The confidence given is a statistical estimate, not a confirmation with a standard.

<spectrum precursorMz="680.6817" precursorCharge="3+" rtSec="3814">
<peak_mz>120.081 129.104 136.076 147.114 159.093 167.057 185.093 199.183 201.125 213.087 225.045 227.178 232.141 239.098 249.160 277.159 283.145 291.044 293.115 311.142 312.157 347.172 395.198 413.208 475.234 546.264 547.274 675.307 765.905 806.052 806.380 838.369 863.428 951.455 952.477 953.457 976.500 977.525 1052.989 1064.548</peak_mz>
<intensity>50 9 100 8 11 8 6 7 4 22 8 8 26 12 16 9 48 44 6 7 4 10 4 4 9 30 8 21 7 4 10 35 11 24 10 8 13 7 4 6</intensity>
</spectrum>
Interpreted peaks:
y2 +GR 232.141
y3 +D 347.172
y4 +Q 475.234
y5 +A 546.264
y6 +E 675.307
y7 +Y 838.369
y8 +L 951.455
y9 +L 1064.548
b2 +IY 277.159
b7 863.428
b8 +I 976.500
a2 249.160
int IL-CO 199.183
int IL 227.178
int YE 293.115
imm(Y) 136.076
Proposed sequence: IYEETLNILLYEAQDGR
Confidence: high, 99%
Modifications: none; Mass error: +1.0 ppm; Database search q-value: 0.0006; Residues the ladder does not order: I1-Y2, E3-N7, G16-R17

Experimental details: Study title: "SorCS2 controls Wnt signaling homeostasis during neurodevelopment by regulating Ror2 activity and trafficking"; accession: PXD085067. Organism of origin: Mus musculus. Recorded for this sample: extract: Ror2 immunoprecipitation; treatment: vehicle; method: nanoLC-MS/MS, Q Exactive, data-dependent HCD. Proteins were digested with trypsin.